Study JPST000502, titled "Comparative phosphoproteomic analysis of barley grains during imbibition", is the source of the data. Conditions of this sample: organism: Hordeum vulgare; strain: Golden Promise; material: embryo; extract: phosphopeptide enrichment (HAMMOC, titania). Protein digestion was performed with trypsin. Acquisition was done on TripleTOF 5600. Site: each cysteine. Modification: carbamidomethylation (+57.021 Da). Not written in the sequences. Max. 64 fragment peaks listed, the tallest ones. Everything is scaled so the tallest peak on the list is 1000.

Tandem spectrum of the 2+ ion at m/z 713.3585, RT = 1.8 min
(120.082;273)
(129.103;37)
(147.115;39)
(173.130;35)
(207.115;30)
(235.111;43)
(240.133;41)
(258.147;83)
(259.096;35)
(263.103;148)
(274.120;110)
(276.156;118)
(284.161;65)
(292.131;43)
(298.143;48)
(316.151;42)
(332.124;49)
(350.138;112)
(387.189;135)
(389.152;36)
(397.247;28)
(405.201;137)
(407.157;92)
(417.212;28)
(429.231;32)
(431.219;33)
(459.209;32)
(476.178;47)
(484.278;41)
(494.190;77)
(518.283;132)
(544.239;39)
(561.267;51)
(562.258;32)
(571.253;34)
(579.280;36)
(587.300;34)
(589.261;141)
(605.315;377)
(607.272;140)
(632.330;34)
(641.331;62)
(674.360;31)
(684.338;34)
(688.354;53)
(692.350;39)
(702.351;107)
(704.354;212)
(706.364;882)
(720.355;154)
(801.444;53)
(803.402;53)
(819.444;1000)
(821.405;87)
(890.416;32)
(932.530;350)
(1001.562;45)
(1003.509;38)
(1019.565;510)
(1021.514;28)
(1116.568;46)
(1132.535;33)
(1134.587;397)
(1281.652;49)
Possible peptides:
1) GSFDSLLTSLEEK | 99%
Mods: none
Monoisotopic mass: 1424.7035 Da
Precursor error: -0.7 ppm
Matched intensity: 91%
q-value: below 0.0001
Stretches of unproven order: G1-S2
Explained peaks: 120.082 [immonium F]; 129.103 [y1-H2O]; 147.115 [y1]; 258.147 [y2-H2O]; 263.103 [internal FD]; 274.120 [b3-H2O]; 276.156 [y2]; 292.131 [b3]; 298.143 [internal DSL-H2O]; 316.151 [internal DSL]; 332.124 [internal SFD-H2O]; 350.138 [internal SFD]; 387.189 [y3-H2O]; 389.152 [b4-H2O]; 405.201 [y3]; 407.157 [b4]; 459.209 [internal SLEE]; 476.178 [b5-H2O]; 494.190 [b5]; 518.283 [y4]; 579.280 [a6]; 587.300 [y5-H2O]; 589.261 [b6-H2O]; 605.315 [y5]; 607.272 [b6]; 632.330 [y11-H2O++]; 641.331 [y11++]; 688.354 [y6-H2O]; 702.351 [b7-H2O]; 704.354 [parent-H2O++]; 706.364 [y6]; 720.355 [b7]; 801.444 [y7-H2O]; 803.402 [b8-H2O]; 819.444 [y7]; 821.405 [b8]; 890.416 [b9-H2O]; 932.530 [y8]; 1001.562 [y9-H2O]; 1003.509 [b10-H2O]; 1019.565 [y9]; 1021.514 [b10]; 1116.568 [y10-H2O]; 1132.535 [b11-H2O]; 1134.587 [y10]; 1281.652 [y11]